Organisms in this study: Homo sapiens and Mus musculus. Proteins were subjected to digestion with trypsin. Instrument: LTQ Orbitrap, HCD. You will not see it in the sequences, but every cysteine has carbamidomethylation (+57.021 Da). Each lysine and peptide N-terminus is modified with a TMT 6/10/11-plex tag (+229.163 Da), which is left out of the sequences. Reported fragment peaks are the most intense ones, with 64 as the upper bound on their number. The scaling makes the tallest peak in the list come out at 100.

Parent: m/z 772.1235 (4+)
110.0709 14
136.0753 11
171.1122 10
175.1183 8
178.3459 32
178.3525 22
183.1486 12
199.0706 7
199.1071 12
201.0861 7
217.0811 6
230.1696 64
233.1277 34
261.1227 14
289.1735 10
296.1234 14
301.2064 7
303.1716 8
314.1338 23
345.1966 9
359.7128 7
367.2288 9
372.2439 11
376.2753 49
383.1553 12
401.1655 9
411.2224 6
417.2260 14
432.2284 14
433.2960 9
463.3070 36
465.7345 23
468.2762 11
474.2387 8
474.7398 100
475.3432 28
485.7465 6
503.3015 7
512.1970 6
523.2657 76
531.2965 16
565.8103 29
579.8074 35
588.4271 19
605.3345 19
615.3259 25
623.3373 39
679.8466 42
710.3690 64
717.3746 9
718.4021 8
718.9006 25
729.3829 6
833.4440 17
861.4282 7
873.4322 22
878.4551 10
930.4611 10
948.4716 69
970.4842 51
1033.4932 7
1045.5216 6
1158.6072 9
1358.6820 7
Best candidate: HTHLDDPIAEVEPTDSEPYSCSK
Estimated probability: 0.99
Precursor error: -3.3 ppm
Share of listed intensity explained: 75%
Bond coverage: 17 of 22
Protein match: Rap guanine nucleotide exchange factor 6 (RAPGEF6, Q8TEU7)
Location: 1393-1415
Protein's organism: Homo sapiens
Precursor neutral mass: 3084.465 Da
Residues the ladder does not order: E12-E17
Annotation:
110.0709 14 imm H
136.0753 11 imm Y
171.1122 10 int. PT-CO
175.1183 8 none
178.3459 32 none
178.3525 22 none
183.1486 12 none
199.0706 7 int. TD-H2O
199.1071 12 int. PT
201.0861 7 int. AE
217.0811 6 int. TD
230.1696 64 cleaved tag
233.1277 34 int. PY-CO
261.1227 14 int. PY
289.1735 10 none
296.1234 14 int. PTD-H2O
301.2064 7 none
303.1716 8 b3²⁺
314.1338 23 int. PTD
345.1966 9 none
359.7128 7 b4²⁺
367.2288 9 b1
372.2439 11 none
376.2753 49 y1
383.1553 12 none
401.1655 9 int. PTDS
411.2224 6 int. PIAE
417.2260 14 b5²⁺
432.2284 14 none
433.2960 9 none
463.3070 36 y2
465.7345 23 b6-H2O²⁺
468.2762 11 b2
474.2387 8 none
474.7398 100 b6²⁺
475.3432 28 none
485.7465 6 y6²⁺
503.3015 7 none
512.1970 6 none
523.2657 76 b7²⁺
531.2965 16 none
565.8103 29 none
579.8074 35 b8²⁺
588.4271 19 none
605.3345 19 b3
615.3259 25 b9²⁺
623.3373 39 y3
679.8466 42 b10²⁺
710.3690 64 y4
717.3746 9 none
718.4021 8 none
718.9006 25 none
729.3829 6 b11²⁺
833.4440 17 b5
861.4282 7 none
873.4322 22 y5
878.4551 10 none
930.4611 10 b6-H2O
948.4716 69 b6
970.4842 51 y6
1033.4932 7 none
1045.5216 6 b7
1158.6072 9 b8
1358.6820 7 b10
Probable second peptide in the scan: DSVWGSGGGQQSVNHLVK, 3+, precursor 771.75. Ions: 432.2284 b2; 475.3432 y2; 531.2965 b3; 588.4271 y3; 717.3746 b4; 861.4282 b6